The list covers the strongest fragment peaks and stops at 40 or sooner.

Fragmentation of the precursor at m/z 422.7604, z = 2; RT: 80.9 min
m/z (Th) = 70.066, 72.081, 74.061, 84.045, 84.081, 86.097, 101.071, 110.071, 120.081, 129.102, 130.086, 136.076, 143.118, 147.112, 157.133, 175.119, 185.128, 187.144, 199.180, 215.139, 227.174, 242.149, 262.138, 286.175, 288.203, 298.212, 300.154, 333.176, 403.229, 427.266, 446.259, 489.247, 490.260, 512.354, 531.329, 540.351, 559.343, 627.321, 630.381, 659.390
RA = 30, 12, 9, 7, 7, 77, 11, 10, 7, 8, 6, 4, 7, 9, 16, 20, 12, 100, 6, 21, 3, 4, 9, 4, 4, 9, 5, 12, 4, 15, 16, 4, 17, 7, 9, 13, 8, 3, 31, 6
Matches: {"TLAILADK": "very strong, 99%"}
Molecular formula: C38H69N9O12; Precursor mass error: -0.4 ppm; Matched intensity: 66%; Bond coverage: 6 of 7
Labelled peaks:
187.14 a2
86.10 L/I immonium
630.38 y6
215.14 b2
157.13 LA-CO internal
446.26 y4
185.13 LA internal
333.18 y3
262.14 y2
147.11 y1
74.06 a1
298.21 LAI internal
129.10 y1-H2O
559.34 y5
84.08 K-NH3 immonium
199.18 IL-CO internal
130.09 y1-NH3
300.15 LAD internal
286.18 b3
227.17 IL internal

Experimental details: The sample was sourced from Mus musculus. Recorded for this sample: material: whole brain lysate immunoprecipitate; treatment: anti-Gαo IP, GTPγS; dose: 100 µM nucleotide; extract: gel plug in-gel tryptic digest. Protein cleavage by trypsin. Mass spectrometer used: Q Exactive Plus.